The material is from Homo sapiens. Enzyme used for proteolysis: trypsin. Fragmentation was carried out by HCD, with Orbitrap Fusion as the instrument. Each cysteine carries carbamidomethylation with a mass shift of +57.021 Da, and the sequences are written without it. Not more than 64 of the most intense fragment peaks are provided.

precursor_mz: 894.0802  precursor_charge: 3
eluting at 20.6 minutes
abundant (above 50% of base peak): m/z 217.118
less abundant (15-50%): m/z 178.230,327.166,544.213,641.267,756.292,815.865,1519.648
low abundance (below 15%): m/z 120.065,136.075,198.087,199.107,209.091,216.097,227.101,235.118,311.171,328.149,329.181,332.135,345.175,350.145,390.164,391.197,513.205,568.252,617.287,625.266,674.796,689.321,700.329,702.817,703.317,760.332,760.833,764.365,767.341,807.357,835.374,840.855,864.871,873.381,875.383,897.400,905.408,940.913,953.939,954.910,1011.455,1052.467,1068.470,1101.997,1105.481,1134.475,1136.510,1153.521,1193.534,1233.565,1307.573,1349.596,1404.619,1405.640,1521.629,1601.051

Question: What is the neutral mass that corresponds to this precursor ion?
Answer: A neutral mass of 2679.219 Da follows from (m/z − 1.00728) × 3.

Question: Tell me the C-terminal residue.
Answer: T = threonine.

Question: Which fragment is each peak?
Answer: 120.065: y1 | 136.075: Imm-Y | 198.087: internal NT-H2O | 199.107: y2-H2O | 209.091: internal PE-H2O | 216.097: internal NT | 217.118: y2 | 227.101: internal PE | 235.118: internal PH | 311.171: internal LNT-H2O | 327.166: y3-H2O | 328.149: y3-NH3 | 329.181: internal LNT | 332.135: b3-H2O | 345.175: y3 | 350.145: b3 | 390.164: internal PEY | 391.197: internal YLN | 513.205: b4 | 544.213: internal HYQD | 625.266: b11^2+ | 641.267: b5 | 674.796: b12^2+ | 703.317: b13^2+ | 756.292: b6 | 760.332: b14^2+ | 760.833: b14^2+ 13C | 864.871: b16-NH3^2+ | 873.381: b16^2+ | 954.910: b17^2+ | 1011.455: b18^2+ | 1068.470: b19^2+ | 1519.648: b14

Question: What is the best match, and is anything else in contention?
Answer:
1. DPHYQDPHSTAVGNPEYLNTVQPT | 0.99

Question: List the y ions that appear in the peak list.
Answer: y1, y2 and y3.